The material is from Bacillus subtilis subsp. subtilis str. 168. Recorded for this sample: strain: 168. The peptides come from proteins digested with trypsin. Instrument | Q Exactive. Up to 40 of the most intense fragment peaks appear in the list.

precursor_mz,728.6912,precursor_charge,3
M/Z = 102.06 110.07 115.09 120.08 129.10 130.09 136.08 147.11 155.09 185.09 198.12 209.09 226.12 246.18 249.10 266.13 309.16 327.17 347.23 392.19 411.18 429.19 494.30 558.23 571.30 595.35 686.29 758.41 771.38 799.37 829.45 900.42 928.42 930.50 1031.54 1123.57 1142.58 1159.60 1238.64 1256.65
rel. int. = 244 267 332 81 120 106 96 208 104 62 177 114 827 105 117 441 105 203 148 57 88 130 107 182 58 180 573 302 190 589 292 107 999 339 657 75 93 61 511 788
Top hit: HQYEAGLEPQTTAYTFTVK (99%)
Modified residues: none | Chemical formula: C99H146N24O32 | Monoisotopic mass: 2183.0535 Da | Mass error: -0.8 ppm | Matched intensity: 93% | Cleavages seen: 16 of 18 | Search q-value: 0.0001 | Protein: D-alanine aminotransferase (dat, O07597) | Protein positions: 100-118 | Species: Bacillus subtilis | Precursor neutral mass: 2183.052 Da
Identified fragments:
102.06 → imm(E)
110.07 → imm(H)
120.08 → imm(F)
129.10 → y(1)-H2O
130.09 → y(1)-NH3
136.08 → imm(Y)
147.11 → y(1)
198.12 → PQ-CO internal
226.12 → PQ internal
246.18 → y(2)
249.10 → b(2)-NH3
266.13 → b(2)
309.16 → PQT-H2O internal
327.17 → PQT internal
347.23 → y(3)
411.18 → b(3)-H2O
429.19 → b(3)
494.30 → y(4)
558.23 → b(4)
571.30 → y(10)-H2O²⁺
595.35 → y(5)
686.29 → b(6)
758.41 → y(6)
771.38 → a(7)
799.37 → b(7)
829.45 → y(7)
900.42 → a(8)
928.42 → b(8)
930.50 → y(8)
1031.54 → y(9)
1142.58 → y(10)-NH3
1159.60 → y(10)
1238.64 → y(11)-H2O
1256.65 → y(11)